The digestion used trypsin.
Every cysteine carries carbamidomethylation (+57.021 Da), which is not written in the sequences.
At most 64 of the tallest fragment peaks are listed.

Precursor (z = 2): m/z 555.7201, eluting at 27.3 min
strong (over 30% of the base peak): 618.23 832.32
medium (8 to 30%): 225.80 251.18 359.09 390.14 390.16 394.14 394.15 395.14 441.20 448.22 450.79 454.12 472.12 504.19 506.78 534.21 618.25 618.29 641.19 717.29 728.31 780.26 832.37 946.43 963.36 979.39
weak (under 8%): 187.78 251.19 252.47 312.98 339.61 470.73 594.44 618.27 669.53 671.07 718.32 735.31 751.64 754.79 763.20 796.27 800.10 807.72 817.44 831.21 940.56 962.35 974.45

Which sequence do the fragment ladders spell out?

With a charge of 2+, the precursor at m/z 555.7201 amounts to 1109.426 Da as a neutral molecule.

The y series is read from the C-terminus and starts from water plus a proton (19.018):
y? 390.14: +371.12 = an open gap
y? 504.19: +114.05 = N
y? 618.23: +114.04 = N
y? 717.29: +99.06 = V
y? 832.32: +115.03 = D
y? 979.39: +147.07 = F
From: last y ion; to: whole peptide (MH+); difference: 131.04 = M

These steps get as far as MFDVNN{371.12}, leaving the gaps open.

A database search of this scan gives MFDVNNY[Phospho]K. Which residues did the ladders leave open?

The gap of 371.12 is Y[Phospho]K, calculated 371.125.
Total: 1109.425 Da calculated, 1109.426 Da from the precursor.

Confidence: very strong, 99%
What each peak is: y2 390.14, b3 394.14, internal NNY[Phospho] 472.12, y3 504.19, y4 618.23, y5 717.29, y6 832.32, y7-NH3 962.35, y7 979.39